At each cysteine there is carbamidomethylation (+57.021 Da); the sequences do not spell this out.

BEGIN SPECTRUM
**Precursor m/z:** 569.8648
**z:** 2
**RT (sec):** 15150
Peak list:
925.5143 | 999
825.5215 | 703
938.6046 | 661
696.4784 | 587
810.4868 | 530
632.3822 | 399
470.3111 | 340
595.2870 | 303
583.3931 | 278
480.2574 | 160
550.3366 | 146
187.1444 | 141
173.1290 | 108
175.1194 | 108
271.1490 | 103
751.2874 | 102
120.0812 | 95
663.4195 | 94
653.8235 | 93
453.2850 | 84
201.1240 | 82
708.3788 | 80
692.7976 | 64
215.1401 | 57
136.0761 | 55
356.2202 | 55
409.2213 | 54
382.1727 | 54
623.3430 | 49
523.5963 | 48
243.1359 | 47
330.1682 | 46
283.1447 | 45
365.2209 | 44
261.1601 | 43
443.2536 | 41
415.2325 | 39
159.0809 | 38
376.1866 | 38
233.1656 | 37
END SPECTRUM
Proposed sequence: SLLELIPVVR (confidence 0.99)
Mods: none
Theoretical neutral mass: 1137.7121 Da
Mass error: +2.5 ppm
Share of listed intensity explained: 45%
Bonds covered: 6 of 9
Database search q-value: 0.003
Residues the ladder does not order: S1-L2, P7-V9
Ion assignments: {"a2": 173.1290, "y1": 175.1194, "b2": 201.1240, "internal-LE-CO": 215.1401, "internal-LE": 243.1359, "internal-LLE": 356.2202, "b4": 443.2536, "y4-NH3": 453.2850, "y4": 470.3111, "y5": 583.3931, "y6": 696.4784, "y7": 825.5215, "y8": 938.6046}

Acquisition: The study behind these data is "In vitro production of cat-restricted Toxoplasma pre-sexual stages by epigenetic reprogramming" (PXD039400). The study covers Homo sapiens and Toxoplasma gondii RH. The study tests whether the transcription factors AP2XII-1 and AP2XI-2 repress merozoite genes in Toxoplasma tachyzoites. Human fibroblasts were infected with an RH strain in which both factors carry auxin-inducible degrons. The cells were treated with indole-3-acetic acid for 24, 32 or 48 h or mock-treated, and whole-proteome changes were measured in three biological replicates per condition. Conditions of this sample: strain: RH AP2XII-1 mAID / AP2XI-2 mAID; material: infected human foreskin fibroblast cells; genotype: AP2XII-1 and AP2XI-2 conditional double knockdown (auxin-inducible degron); treatment: indole-3-acetic acid (AP2 depletion); time: 48 h; medium: DMEM with 10% fetal bovine serum. Digestion: trypsin. The spectra were recorded on Q Exactive HF.